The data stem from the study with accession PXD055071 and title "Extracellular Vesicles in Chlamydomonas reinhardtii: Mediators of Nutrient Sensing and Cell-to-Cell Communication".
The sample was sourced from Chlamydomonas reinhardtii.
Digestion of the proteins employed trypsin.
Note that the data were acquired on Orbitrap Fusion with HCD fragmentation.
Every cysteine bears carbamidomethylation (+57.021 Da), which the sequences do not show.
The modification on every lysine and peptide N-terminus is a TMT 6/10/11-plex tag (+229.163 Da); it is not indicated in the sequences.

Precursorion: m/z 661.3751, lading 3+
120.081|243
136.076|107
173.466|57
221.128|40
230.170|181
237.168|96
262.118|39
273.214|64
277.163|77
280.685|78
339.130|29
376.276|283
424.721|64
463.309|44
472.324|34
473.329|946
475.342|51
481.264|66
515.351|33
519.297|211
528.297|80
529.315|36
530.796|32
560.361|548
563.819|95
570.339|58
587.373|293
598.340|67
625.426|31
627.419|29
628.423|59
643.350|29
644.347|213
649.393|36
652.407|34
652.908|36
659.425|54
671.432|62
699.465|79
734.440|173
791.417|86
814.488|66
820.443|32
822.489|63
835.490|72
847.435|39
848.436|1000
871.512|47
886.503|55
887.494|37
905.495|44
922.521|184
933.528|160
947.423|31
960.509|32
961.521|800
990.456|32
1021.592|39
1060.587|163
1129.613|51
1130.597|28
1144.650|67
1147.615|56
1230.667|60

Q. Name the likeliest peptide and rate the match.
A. LGEDFGIVSTFNPK
Match probability: 0.99

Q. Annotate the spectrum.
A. 120.081 [imm(F)] | 230.170 [whole tag] | 237.168 [y2(2+)] | 262.118 [internal-FN] | 376.276 [y1] | 473.329 [y2] | 529.315 [b3] | 587.373 [y3] | 644.347 [b4] | 734.440 [y4] | 791.417 [b5] | 820.443 [a6] | 835.490 [y5] | 848.436 [b6] | 905.495 [y6-17] | 922.521 [y6] | 933.528 [a7] | 961.521 [b7] | 1021.592 [y7] | 1060.587 [b8] | 1129.613 [b9-18] | 1147.615 [b9] | 1230.667 [b10-18]

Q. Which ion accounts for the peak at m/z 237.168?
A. The peak at m/z 237.168 comes from y2(2+), that is, the last 2 residues (PK), charge 2+.

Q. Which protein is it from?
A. Glutamine synthetase, chloroplastic (GLN2, Q42689), residues 249 to 262; number of other genes with the same peptide: 2.